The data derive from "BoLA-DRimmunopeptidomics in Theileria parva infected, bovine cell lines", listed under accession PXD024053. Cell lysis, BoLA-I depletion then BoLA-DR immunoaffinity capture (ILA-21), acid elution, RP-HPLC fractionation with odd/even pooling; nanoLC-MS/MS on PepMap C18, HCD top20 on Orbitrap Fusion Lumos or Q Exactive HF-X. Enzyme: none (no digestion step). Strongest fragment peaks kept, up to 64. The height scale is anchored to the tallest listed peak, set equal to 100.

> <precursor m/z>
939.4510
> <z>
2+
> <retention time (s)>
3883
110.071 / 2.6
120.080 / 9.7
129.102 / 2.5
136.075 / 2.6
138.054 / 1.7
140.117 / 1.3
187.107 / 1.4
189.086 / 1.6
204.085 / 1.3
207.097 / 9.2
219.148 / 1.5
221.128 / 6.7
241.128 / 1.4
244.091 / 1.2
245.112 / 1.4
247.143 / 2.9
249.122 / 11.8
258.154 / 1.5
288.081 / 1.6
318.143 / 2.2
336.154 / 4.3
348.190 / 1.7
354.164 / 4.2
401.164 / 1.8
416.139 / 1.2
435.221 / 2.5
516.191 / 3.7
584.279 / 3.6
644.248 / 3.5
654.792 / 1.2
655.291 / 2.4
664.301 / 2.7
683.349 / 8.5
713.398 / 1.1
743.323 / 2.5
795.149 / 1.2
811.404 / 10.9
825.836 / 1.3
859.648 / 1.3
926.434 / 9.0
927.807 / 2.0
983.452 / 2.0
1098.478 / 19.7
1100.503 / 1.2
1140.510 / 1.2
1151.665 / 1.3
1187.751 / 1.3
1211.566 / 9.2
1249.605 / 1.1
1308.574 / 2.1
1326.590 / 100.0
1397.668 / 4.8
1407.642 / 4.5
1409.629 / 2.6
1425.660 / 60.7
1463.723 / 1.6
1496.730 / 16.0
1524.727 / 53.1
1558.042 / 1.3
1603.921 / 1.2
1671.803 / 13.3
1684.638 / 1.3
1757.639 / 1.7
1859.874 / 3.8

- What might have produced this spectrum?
  TRYYVQDGDLDVVFTS
Est. probability: 0.99
Alternative assignments: none

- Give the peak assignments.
  imm(F)	120.080
imm(Y)	136.075
y(2)-H2O	189.086
y(2)	207.097
internal VF-CO	219.148
internal FT-CO	221.128
b(2)-NH3	241.128
internal QD	244.091
internal VF	247.143
internal FT	249.122
b(2)	258.154
internal DGD	288.081
y(3)-H2O	336.154
internal VFT	348.190
y(3)	354.164
internal DGDL	401.164
internal QDGD	416.139
y(4)-H2O	435.221
b(4)	584.279
b(11)-H2O++	654.792
b(11)-NH3++	655.291
b(5)	683.349
b(6)	811.404
b(7)	926.434
b(8)	983.452
b(9)	1098.478
b(10)	1211.566
b(11)-H2O	1308.574
b(11)	1326.590
a(12)	1397.668
b(12)-H2O	1407.642
b(12)	1425.660
a(13)	1496.730
b(13)	1524.727
b(14)	1671.803